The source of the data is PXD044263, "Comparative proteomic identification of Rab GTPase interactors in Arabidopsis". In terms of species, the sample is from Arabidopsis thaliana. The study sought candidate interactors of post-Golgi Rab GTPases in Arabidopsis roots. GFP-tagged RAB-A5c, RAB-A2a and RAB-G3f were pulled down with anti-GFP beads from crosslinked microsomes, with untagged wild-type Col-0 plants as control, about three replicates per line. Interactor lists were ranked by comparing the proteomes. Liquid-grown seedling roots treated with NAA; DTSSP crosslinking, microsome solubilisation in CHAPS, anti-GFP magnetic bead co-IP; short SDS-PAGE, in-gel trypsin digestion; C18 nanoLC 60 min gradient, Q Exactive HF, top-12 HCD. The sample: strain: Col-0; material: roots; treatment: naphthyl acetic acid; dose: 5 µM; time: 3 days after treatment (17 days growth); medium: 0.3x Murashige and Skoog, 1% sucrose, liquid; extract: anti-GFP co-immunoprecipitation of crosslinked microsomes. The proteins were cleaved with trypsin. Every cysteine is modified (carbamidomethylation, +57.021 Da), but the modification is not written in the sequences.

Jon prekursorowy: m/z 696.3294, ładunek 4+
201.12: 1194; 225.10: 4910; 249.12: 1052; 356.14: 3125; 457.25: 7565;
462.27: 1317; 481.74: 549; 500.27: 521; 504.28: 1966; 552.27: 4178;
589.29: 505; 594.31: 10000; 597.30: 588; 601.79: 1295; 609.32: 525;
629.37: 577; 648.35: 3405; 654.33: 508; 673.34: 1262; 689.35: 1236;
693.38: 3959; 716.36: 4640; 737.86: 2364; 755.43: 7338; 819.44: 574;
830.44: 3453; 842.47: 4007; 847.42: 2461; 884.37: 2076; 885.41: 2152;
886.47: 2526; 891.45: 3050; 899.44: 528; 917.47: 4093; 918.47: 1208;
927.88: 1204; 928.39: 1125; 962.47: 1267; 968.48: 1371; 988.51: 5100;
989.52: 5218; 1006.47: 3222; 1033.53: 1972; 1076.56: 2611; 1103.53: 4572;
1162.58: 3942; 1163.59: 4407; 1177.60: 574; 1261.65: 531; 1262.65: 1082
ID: KAYHSLFDQSMEEDIASHVHGPQR
Confidence: very high, 98%
PTMs: none
Formula: C120H180N36O39S
Error: -1.6 ppm
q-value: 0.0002
Neutral mass: 2781.288 Da
Ion assignments:
201.12: 1194 ?; 225.10: 4910 ?; 249.12: 1052 ?; 356.14: 3125 ?; 457.25: 7565 y4;
462.27: 1317 ?; 481.74: 549 b8 2+; 500.27: 521 b4; 504.28: 1966 ?; 552.27: 4178 ?;
589.29: 505 b10 2+; 594.31: 10000 y5; 597.30: 588 ?; 601.79: 1295 ?; 609.32: 525 ?;
629.37: 577 ?; 648.35: 3405 ?; 654.33: 508 ?; 673.34: 1262 y12 2+; 689.35: 1236 ?;
693.38: 3959 y6; 716.36: 4640 ?; 737.86: 2364 y13 2+; 755.43: 7338 ?; 819.44: 574 ?;
830.44: 3453 y7; 842.47: 4007 ?; 847.42: 2461 ?; 884.37: 2076 ?; 885.41: 2152 y23 3+;
886.47: 2526 ?; 891.45: 3050 ?; 899.44: 528 y8-H2O; 917.47: 4093 y8; 918.47: 1208 ?;
927.88: 1204 ?; 928.39: 1125 ?; 962.47: 1267 b8; 968.48: 1371 ?; 988.51: 5100 y9;
989.52: 5218 ?; 1006.47: 3222 ?; 1033.53: 1972 ?; 1076.56: 2611 ?; 1103.53: 4572 ?;
1162.58: 3942 ?; 1163.59: 4407 ?; 1177.60: 574 ?; 1261.65: 531 ?; 1262.65: 1082 ?